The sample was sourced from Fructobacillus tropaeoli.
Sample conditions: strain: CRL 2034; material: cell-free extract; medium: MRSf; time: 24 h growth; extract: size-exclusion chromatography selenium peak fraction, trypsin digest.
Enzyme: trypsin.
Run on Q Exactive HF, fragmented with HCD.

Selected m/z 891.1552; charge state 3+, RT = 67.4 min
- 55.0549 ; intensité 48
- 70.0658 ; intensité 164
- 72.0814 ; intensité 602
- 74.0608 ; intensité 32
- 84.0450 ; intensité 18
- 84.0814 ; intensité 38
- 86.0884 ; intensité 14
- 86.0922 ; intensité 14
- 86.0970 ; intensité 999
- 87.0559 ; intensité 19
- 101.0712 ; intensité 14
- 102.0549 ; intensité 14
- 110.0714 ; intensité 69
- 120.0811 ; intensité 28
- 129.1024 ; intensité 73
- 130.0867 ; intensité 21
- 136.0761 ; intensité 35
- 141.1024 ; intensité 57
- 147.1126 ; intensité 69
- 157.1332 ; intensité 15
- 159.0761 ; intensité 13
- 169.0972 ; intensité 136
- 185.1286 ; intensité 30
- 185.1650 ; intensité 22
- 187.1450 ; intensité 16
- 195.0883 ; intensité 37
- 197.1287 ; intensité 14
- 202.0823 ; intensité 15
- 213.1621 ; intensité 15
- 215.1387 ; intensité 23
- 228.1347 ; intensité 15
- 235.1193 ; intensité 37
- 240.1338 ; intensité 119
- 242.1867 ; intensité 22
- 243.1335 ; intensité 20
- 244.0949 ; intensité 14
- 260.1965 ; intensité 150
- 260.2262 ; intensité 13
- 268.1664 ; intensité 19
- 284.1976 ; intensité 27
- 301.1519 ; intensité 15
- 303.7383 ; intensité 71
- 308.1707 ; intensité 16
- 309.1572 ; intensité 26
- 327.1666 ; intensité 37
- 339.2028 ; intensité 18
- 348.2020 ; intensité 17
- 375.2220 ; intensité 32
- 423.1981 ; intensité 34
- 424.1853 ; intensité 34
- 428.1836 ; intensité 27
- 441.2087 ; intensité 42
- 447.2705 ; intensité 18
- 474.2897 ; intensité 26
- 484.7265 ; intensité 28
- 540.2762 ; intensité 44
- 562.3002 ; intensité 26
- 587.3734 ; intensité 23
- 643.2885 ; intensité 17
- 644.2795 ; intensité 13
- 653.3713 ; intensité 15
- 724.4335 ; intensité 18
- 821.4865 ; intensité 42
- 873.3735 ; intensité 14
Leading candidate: HGLGYDETLLVPAASNVLPHLVDLK
Certainty: almost certain, 99%
Modifications: none | Formula: C122H195N31O36 | Precursor mass error: +2.1 ppm | Matched intensity: 88% | Cleavages seen: 12 of 24 | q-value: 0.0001 | Observed mass: 2670.444 Da
Explained peaks: 70.0658 (Imm-P), 72.0814 (Imm-V), 74.0608 (y1^2+), 84.0450 (Imm-E-18), 84.0814 (Imm-K-17), 86.0970 (Imm-L/I), 87.0559 (Imm-N), 102.0549 (Imm-E), 110.0714 (Imm-H), 129.1024 (y1-18), 130.0867 (y1-17), 136.0761 (Imm-Y), 141.1024 (int PA-28), 147.1126 (y1), 159.0761 (int AS), 169.0972 (int PA), 187.1450 (int TL-28), 195.0883 (b2), 197.1287 (int VP), 202.0823 (int SN), 215.1387 (int TL), 228.1347 (int GLG), 235.1193 (int PH), 240.1338 (int PAA), 242.1867 (y2-18), 260.1965 (y2), 268.1664 (int VPA), 301.1519 (int SNV), 308.1707 (b3), 327.1666 (int PAAS), 339.2028 (int VPAA), 348.2020 (int LPH), 375.2220 (y3), 428.1836 (b8-18^2+), 441.2087 (int PAASN), 447.2705 (int VLPH), 474.2897 (y4), 484.7265 (b9-18^2+), 540.2762 (int PAASNV), 562.3002 (int PHLVD), 587.3734 (y5), 643.2885 (b6), 653.3713 (y12^2+), 724.4335 (y6), 821.4865 (y7), 873.3735 (b8)